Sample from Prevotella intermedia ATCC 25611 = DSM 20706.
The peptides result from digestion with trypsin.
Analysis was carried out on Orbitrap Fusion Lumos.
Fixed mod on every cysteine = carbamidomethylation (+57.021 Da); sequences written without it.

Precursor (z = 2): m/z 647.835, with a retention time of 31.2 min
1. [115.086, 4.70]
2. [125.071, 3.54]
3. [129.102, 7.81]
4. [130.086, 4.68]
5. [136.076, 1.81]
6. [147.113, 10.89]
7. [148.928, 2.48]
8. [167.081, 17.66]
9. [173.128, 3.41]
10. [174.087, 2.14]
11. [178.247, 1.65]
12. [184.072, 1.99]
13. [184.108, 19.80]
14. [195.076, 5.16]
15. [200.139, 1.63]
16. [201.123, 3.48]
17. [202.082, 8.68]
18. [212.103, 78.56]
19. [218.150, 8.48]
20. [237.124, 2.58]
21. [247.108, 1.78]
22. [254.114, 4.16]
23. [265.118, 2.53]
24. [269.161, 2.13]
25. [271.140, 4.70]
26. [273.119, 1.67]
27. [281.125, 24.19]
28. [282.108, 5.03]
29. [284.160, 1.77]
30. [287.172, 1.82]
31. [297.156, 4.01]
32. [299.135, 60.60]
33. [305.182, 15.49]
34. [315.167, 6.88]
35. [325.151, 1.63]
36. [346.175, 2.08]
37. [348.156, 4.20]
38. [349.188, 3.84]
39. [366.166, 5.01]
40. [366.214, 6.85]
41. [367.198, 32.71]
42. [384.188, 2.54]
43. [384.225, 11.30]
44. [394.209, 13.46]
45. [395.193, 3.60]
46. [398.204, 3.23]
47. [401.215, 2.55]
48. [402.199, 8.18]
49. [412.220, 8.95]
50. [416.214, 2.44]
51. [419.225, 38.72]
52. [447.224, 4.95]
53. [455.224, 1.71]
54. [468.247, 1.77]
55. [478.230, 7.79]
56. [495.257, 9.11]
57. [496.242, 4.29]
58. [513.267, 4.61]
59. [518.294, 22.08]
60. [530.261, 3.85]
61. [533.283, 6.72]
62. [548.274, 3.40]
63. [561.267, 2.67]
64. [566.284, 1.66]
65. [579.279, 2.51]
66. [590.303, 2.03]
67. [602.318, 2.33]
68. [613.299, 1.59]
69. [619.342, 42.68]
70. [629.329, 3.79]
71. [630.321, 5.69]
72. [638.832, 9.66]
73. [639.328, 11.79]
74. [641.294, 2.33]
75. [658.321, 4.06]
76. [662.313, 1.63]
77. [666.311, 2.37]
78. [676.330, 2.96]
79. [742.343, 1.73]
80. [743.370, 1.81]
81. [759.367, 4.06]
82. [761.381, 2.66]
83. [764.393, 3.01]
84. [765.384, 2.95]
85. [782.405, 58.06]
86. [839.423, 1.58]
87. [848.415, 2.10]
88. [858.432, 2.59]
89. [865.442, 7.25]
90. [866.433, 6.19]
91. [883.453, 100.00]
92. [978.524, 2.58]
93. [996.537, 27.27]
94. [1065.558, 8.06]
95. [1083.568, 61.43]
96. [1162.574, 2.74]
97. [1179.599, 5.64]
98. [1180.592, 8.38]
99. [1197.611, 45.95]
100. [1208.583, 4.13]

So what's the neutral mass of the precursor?
1293.655 Da, the result of (m/z minus 1.00728) times 2.

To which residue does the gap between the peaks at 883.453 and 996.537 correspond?
The distance between the peaks is 113.084, which fits the residue mass of leucine or isoleucine (L/I), 113.084.

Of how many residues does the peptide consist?
The peptide is 12 residues long.

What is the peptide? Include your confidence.
* PNSLTYTVNSAK (prob. 99%)

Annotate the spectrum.
883.453 → y8
212.103 → b2
1083.568 → y10
299.135 → b3
782.405 → y7
1197.611 → y11
619.342 → y6
419.225 → y4
996.537 → y9
281.125 → b3-H2O
518.294 → y5
184.108 → a2
305.182 → y3
394.209 → b4-H2O
639.328 → p-NH3(2+)
384.225 → a4
147.113 → y1
638.832 → p-H2O(2+)
495.257 → b5-H2O
412.220 → b4
202.082 → int. NS
218.150 → y2
1180.592 → y11-NH3
402.199 → y4-NH3
1065.558 → y10-H2O
129.102 → y1-H2O
478.230 → int. YTVN
865.442 → y8-H2O
315.167 → int. NSL
533.283 → y10-H2O(2+)
866.433 → y8-NH3
1179.599 → y11-H2O
195.076 → b2-NH3
282.108 → b3-NH3
366.166 → int. TYT
271.140 → a3
130.086 → y1-NH3
513.267 → b5
496.242 → b5-NH3
348.156 → int. TYT-H2O
658.321 → b6-H2O
759.367 → b7-H2O
297.156 → int. NSL-H2O
395.193 → b4-NH3
201.123 → y2-NH3
764.393 → y7-H2O
676.330 → b6
765.384 → y7-NH3
858.432 → b8-H2O
237.124 → int. TY-CO
978.524 → y9-H2O
401.215 → y4-H2O
265.118 → int. TY
416.214 → int. NSLT
602.318 → y6-NH3
174.087 → int. NS-CO
590.303 → y11-H2O(2+)
184.072 → int. NS-H2O
287.172 → y3-H2O
136.076 → imm(Y)
247.108 → int. TY-H2O
273.119 → int. NSA
200.139 → y2-H2O

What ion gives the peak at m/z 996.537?
The peak at m/z 996.537 is assigned to y9, which represents the last 9 residues (LTYTVNSAK), charge 1+.

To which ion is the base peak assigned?
m/z 883.453, ion y8, the last 8 residues (TYTVNSAK), charge 1+.